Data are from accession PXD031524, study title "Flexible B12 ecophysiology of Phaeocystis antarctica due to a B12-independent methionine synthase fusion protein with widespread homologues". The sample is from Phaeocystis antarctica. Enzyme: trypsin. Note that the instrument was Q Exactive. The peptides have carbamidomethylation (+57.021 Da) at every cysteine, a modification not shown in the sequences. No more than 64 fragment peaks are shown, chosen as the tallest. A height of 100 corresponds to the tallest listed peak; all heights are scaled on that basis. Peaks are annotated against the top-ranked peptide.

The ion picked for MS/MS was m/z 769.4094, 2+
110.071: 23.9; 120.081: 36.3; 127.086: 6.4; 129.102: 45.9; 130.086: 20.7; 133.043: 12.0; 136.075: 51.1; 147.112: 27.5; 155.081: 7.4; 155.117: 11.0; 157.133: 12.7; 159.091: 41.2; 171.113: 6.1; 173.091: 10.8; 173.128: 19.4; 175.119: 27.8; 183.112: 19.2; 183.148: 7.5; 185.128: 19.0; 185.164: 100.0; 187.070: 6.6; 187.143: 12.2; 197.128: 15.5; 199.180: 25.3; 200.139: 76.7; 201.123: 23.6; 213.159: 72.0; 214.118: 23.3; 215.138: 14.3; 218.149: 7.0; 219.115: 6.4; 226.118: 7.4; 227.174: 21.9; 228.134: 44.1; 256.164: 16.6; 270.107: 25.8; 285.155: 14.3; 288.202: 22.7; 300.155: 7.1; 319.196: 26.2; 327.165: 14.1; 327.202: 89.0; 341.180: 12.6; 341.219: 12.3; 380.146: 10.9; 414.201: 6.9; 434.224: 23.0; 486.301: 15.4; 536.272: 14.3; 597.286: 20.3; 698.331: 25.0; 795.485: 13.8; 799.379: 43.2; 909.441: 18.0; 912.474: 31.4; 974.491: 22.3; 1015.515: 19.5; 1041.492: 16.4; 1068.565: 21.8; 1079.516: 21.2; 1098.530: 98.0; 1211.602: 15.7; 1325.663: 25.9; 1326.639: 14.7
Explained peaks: 129.10 y1-H2O | 130.09 y1-NH3 | 136.08 Y immonium | 147.11 y1 | 155.08 internal TA-H2O | 171.11 internal LG | 173.09 internal TA | 185.16 a2 | 187.07 internal GE | 187.14 internal LT-CO | 197.13 internal LT-H2O | 200.14 y2-H2O | 201.12 y2-NH3 | 213.16 b2 | 214.12 internal VN | 215.14 internal LT | 218.15 y2 | 228.13 internal NL | 285.16 internal NLG | 300.16 internal LGE | 319.20 y3 | 327.20 b3 | 380.15 internal TYD | 434.22 y4 | 597.29 y5 | 698.33 y6 | 799.38 y7 | 912.47 y8 | 1098.53 y10 | 1211.60 y11 | 1325.66 y12
Leading candidate: LVNLGELTTYDTAK (high, 99%)
Mods: none
Bond coverage: 11 of 13
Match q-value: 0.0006
Neutral mass: 1536.804 Da
Cleavage: one end was not made by the enzyme
Residues whose order the peaks leave open: L1-V2, G5-E6